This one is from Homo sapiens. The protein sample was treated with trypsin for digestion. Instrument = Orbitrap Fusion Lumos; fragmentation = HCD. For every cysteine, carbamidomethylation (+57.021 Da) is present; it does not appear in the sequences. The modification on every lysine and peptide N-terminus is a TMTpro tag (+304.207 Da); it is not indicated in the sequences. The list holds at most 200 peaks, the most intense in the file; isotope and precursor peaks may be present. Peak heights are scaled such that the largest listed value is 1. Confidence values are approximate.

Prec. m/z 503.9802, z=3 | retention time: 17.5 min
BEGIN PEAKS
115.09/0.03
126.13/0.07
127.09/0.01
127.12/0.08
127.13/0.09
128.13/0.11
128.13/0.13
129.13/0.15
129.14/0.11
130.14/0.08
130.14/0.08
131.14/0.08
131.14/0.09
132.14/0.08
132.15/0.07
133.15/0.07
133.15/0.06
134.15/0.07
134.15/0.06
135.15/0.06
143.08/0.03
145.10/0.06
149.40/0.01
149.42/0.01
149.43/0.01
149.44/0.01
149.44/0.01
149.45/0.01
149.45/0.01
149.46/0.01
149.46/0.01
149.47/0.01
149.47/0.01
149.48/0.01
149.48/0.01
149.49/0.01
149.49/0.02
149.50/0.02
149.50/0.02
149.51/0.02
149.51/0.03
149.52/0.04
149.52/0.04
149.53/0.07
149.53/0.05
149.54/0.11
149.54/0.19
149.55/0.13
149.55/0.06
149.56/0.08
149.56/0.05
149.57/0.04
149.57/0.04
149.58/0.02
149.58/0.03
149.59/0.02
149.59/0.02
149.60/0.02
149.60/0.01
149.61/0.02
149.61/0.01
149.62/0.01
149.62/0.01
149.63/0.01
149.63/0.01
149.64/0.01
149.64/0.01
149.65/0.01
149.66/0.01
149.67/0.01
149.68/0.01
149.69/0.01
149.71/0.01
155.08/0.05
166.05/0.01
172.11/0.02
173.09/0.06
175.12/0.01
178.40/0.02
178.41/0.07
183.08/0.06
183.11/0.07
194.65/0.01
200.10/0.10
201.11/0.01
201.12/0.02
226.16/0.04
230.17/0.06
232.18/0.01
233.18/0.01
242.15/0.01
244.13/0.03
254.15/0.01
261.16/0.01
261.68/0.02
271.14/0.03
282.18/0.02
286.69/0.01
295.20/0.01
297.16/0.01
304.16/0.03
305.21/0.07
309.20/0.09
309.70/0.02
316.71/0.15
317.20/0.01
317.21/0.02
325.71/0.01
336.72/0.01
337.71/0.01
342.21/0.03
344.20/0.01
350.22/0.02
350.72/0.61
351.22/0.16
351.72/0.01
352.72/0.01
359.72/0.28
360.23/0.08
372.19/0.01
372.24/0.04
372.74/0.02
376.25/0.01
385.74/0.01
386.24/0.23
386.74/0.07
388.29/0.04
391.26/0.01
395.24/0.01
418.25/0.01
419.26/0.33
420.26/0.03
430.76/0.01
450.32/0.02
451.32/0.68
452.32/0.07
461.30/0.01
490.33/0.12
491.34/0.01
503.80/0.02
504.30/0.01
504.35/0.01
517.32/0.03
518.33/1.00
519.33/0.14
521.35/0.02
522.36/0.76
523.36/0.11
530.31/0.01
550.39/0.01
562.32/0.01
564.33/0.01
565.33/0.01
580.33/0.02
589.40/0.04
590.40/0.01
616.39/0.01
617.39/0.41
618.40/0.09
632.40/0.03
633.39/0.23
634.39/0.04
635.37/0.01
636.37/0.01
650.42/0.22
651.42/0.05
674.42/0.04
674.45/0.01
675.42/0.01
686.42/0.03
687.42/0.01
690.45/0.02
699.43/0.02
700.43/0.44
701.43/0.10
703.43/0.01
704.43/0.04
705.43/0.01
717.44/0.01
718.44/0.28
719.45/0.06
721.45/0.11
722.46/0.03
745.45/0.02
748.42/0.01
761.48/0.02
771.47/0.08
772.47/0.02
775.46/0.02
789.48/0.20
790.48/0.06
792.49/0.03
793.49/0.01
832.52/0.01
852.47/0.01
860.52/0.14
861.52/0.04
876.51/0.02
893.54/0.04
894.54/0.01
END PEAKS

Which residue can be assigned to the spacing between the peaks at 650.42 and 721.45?
Here the gap is 71.03, a match for alanine (A) with its residue mass of 71.04.

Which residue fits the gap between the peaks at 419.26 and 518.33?
Gap: 99.07 | Match: valine (V) | Residue mass: 99.07

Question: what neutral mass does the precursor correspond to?
1508.919 Da, from (m/z − 1.00728) × 3.

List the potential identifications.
{"NVVTAAQAK": "99%"}

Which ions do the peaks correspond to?
ion	m/z
b2	518.33
y2	522.36
y1	451.32
b4-H2O	700.43
b3	617.39
b1	419.26
b4	718.44
y3-NH3	633.39
y3	650.42
b5	789.48
reporter ion	129.13
b2 13C	519.33
b6	860.52
reporter ion	128.13
a2	490.33
y2 13C	523.36
y4	721.45
reporter ion	128.13
reporter ion	129.14
b4-H2O 13C	701.43
int. AQ	200.10
reporter ion	131.14
reporter ion	127.13
b3 13C	618.40
reporter ion	130.14
reporter ion	131.14
reporter ion	130.14
reporter ion	132.14
reporter ion	127.12
b5-H2O	771.47
int. VT-H2O	183.11
reporter ion	126.13
reporter ion	134.15
y1 13C	452.32
reporter ion	132.15
whole tag	305.21
reporter ion	133.15
reporter ion	133.15
b4 13C	719.45
int. TA	173.09
reporter ion	134.15
reporter ion	135.15
b5 13C	790.48
int. TA-CO	145.10
int. TA-H2O	155.08
y3 13C	651.42
b6 13C	861.52
y6	893.54
y3-NH3 13C	634.39
y1++	226.16
a3	589.40
y4-NH3	704.43
y3-H2O	632.40
int. AA-CO	115.09
y5	792.49
b1 13C	420.26
int. AAQ	271.14
int. AA	143.08
int. TAA	244.13
y4 13C	722.46
a5	761.48
y2++	261.68
int. AQ-CO	172.11
b5-H2O 13C	772.47
y6-NH3	876.51
y5-NH3	775.46
int. VT	201.12
a4	690.45
a2 13C	491.34
a6	832.52
y5 13C	793.49
int. TAAQ	372.19
y3++	325.71
y6 13C	894.54
a1	391.26
y3-NH3++	317.20
y4-NH3 13C	705.43
y2-H2O	504.35
y4-NH3++	352.72
a3 13C	590.40
int. AQ 13C	201.11

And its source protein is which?
Inosine-5'-monophosphate dehydrogenase 1 (IMPDH1, P20839), residues 303 to 311 (not unique: other genes encoding it, 1).

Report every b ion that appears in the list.
b1, b2, b3, b4, b5 and b6.